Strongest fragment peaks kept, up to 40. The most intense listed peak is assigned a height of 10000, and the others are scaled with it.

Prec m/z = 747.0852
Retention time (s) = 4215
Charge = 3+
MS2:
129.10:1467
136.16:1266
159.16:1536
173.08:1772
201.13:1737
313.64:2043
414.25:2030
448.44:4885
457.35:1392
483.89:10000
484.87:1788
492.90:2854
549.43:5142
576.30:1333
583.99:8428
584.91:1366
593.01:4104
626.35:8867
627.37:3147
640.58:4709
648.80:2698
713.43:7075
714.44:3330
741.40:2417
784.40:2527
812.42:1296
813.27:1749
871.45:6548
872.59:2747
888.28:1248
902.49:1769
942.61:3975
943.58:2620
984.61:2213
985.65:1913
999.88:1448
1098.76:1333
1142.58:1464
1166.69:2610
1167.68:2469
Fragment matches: y(6) at 626.35; y(6)++ at 313.64; y(7) at 713.43; y(8) at 784.40; y(9) at 871.45; y(10) at 942.61; y(12) at 1142.58; b(4) at 414.25; b(8) at 812.42; b(9)++ at 457.35; b(10) at 984.61; b(10)++ at 492.90; b(11)++ at 549.43; b(12)++ at 593.01; b(12)-H2O at 1166.69; b(12)-H2O++ at 583.99; b(13)-H2O++ at 640.58; a(1) at 129.10; parent-H2O+++ at 741.40; y(6) isotope at 627.37; y(9) isotope at 872.59; y(10) isotope at 943.58
Best match: RGSIPTSLTALSLASASPPLSGR (99%)
Mods: none | Molecular formula: C96H167N29O32 | Calculated mass: 2238.2332 Da | Source protein: Liprin-alpha 4 (Ppfia4, B8QI36) | Protein positions: 625-647 | Organism: Mus musculus | Precursor neutral mass: 2238.234 Da | Residues whose order the peaks leave open: R1-I4, P5-L8, P18-R23

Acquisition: The origin of the sample is Mus musculus. Sample conditions: strain: Swiss; material: brain synaptic membrane fraction; time: postnatal day 15; extract: immunoprecipitation, on-bead tryptic digest. The peptides result from digestion with trypsin. Recorded with HCD fragmentation (instrument: Orbitrap Fusion Lumos). Expect fragment mass errors of up to 0.5 m/z.